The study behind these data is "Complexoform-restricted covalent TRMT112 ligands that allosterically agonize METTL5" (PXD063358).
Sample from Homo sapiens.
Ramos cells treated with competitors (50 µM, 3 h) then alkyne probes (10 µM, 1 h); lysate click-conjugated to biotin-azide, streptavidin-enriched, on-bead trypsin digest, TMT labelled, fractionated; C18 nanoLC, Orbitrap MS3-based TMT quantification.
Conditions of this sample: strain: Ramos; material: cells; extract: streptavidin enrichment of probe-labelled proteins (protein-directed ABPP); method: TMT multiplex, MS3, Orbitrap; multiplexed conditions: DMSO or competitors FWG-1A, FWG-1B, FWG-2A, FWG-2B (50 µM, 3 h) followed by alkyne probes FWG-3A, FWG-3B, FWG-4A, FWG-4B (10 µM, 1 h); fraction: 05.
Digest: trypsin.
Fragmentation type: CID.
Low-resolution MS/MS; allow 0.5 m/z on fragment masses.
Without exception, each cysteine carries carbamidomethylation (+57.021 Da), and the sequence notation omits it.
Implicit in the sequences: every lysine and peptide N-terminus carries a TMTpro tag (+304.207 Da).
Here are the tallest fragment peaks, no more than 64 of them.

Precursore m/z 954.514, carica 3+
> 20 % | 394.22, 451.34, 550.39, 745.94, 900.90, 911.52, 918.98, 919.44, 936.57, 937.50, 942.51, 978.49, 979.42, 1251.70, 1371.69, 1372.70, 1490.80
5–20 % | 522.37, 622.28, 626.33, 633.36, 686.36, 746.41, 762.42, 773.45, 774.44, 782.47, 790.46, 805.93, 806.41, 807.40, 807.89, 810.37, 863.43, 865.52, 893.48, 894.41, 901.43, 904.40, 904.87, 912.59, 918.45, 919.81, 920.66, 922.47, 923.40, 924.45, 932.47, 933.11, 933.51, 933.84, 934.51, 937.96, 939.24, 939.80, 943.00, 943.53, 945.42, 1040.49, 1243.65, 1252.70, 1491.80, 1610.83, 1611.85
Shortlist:
1. GSELATDPPAQPAAPSTTSEVVK, good
Cleavages seen: 9 of 22
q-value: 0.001
Protein: Membrane-associated phosphatidylinositol transfer protein 1 (PITPNM1, O00562)
Protein positions: 805-827
Neutral mass: 2860.520 Da
Peak assignments: {"y1": 451.34, "y2": 550.39, "b10++": 622.28, "y9++": 626.33, "b11++": 686.36, "y12++": 745.94, "b5": 762.42, "b14++": 805.93, "y13++": 810.37, "b6": 863.43, "y5": 865.52, "y16-H2O++": 933.51, "y16++": 942.51, "b7": 978.49, "b7 iso1": 979.42, "b10": 1243.65, "y9": 1251.70, "y9 iso1": 1252.70, "b11": 1371.69, "b11 iso1": 1372.70, "y12": 1490.80, "y12 iso1": 1491.80, "b14": 1610.83, "b14 iso1": 1611.85}